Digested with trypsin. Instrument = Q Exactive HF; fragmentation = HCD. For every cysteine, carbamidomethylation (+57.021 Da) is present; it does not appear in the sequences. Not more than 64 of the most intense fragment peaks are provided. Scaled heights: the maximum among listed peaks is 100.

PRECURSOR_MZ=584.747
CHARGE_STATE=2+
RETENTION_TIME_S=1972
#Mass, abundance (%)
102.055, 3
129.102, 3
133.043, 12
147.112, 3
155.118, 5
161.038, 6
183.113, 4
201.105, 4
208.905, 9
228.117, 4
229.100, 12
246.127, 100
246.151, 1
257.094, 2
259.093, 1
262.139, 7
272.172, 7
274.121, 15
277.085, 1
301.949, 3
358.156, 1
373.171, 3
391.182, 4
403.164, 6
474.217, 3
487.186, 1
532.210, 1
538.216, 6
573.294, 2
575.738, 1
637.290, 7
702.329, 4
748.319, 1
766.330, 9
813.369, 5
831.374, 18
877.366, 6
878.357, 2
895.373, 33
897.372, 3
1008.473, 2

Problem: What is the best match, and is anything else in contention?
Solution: CIEEVM[Oxidation]EDK, probability 99%

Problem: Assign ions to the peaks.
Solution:
ion	m/z
Imm-E	102.055
y_1-H2O	129.102
a_1	133.043
y_1	147.112
a_2	246.127
int. EE	259.093
y_2	262.139
b_2	274.121
int. M[Oxidation]E	277.085
y_3-H2O	373.171
y_3	391.182
b_3	403.164
y_4-CH4SO	474.217
b_4	532.210
y_4	538.216
prec-H2O++	575.738
y_5	637.290
y_6-CH4SO	702.329
y_6-H2O	748.319
y_6	766.330
y_7-CH4SO	831.374
y_7-H2O	877.366
y_7	895.373

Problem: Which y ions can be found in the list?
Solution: y1, y2, y3, y4, y5, y6 and y7.

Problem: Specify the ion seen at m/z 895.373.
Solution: m/z 895.373 is labelled y_7, which refers to the last 7 residues (EEVMEDK), charge 1+.

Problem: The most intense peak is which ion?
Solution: m/z: 246.127 | Ion: a_2 | Description: the first 2 residues (CI), charge 1+, minus CO

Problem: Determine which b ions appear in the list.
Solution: b2, b3 and b4.